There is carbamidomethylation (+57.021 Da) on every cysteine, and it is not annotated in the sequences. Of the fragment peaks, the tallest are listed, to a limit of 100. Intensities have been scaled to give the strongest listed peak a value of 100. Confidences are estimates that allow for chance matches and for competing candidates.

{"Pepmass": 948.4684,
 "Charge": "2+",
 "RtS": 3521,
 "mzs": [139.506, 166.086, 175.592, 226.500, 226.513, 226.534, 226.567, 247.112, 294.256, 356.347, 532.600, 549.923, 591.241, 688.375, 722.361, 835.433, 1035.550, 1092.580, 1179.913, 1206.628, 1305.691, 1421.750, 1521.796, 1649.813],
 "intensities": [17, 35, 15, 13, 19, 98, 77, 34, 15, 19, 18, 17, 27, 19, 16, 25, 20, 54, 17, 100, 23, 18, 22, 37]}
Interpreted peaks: 688.375 = y7, 835.433 = y8 +F, 1035.550 = y10 +SL, 1092.580 = y11 +G, 1206.628 = y12 +N, 1305.691 = y13 +V, 1649.813 = y16 +ETN, 247.112 = b2 +VM[Oxidation], 591.241 = b5 +ETN
Peptide call: VM[Oxidation]ETNVNGSLFTAQAAAR
Probability: 0.90
Modifications: oxidation on M2
Elemental formula: C79H130N24O28S
Calculated mass: 1894.9207 Da
Precursor error: +0.8 ppm
Backbone bonds with an ion: 7 of 17

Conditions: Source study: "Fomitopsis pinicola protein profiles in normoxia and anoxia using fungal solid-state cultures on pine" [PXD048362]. Source species: Fomitopsis pinicola. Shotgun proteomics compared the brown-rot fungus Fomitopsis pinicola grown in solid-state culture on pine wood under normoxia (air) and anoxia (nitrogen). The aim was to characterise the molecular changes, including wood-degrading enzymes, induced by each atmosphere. Digestion enzyme: trypsin. Instrument of acquisition: Orbitrap Exploris 480.